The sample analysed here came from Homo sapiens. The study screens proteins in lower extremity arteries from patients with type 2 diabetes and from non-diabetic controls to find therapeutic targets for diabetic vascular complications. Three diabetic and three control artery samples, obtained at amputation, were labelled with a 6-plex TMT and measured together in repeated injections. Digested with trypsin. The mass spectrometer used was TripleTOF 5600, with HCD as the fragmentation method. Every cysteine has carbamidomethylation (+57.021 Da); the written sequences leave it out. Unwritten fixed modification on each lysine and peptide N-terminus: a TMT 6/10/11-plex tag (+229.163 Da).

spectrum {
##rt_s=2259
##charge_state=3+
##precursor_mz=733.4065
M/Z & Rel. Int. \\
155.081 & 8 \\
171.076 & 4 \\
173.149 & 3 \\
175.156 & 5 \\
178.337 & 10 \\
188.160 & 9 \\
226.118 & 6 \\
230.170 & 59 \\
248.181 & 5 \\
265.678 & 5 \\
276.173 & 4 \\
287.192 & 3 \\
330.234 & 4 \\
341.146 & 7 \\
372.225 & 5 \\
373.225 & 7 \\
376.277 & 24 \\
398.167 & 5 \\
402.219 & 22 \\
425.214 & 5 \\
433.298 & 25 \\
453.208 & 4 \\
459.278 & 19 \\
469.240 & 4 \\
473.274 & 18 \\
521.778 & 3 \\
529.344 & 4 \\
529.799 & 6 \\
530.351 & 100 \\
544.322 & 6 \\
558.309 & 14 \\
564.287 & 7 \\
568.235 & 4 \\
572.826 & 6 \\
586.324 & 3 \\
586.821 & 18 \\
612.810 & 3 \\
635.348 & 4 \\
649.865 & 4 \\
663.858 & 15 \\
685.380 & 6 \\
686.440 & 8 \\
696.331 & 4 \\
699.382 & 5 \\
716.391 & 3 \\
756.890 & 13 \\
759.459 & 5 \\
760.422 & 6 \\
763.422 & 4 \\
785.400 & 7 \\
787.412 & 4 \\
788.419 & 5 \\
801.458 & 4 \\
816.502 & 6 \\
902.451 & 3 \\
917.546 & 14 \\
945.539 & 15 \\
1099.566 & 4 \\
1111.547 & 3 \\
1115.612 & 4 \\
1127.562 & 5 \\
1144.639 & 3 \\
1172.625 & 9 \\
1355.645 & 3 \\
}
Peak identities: 376.277 (y(1)+ +K), 433.298 (y(2)+ +G), 530.351 (y(3)+ +P), 265.678 (y(3)++), 686.440 (y(5)+ +GV), 287.192 (b(1)+ +G), 402.219 (b(2)+ +D), 816.502 (b(4)+ +KG), 945.539 (b(5)+ +E), 473.274 (b(5)++), 529.799 (b(6)++ +P[Oxidation]), 1115.612 (b(7)+ +G), 558.309 (b(7)++), 1172.625 (b(8)+ +G), 586.821 (b(8)++), 635.348 (b(9)++ +P), 663.858 (b(10)++ +G), 699.382 (b(11)++ +A), 756.890 (b(12)++ +D), 785.400 (b(13)++ +G), 917.546 (a(5)+), 1144.639 (a(8)+), 155.081 (int(GP)), 171.076 (int(P[Oxidation]G)), 226.118 (int(PGA)), 341.146 (int(PGAD)), 398.167 (int(PGADG)), 453.208 (int(P[Oxidation]GGPGA)), 230.170 (tag ion)
Best candidate: GDKGEP[Oxidation]GGPGADGVPGK
Probability correct: 0.90
Modified residues: oxidation on P6
Error: +1.3 ppm
Intensity explained: 70%
Bonds covered: 15 of 16
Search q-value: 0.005
From protein: Collagen alpha-1(III) chain (COL3A1, P02461)
Protein positions: 741-757
Neutral mass: 2197.198 Da
Residues the ladder does not order: K3-G4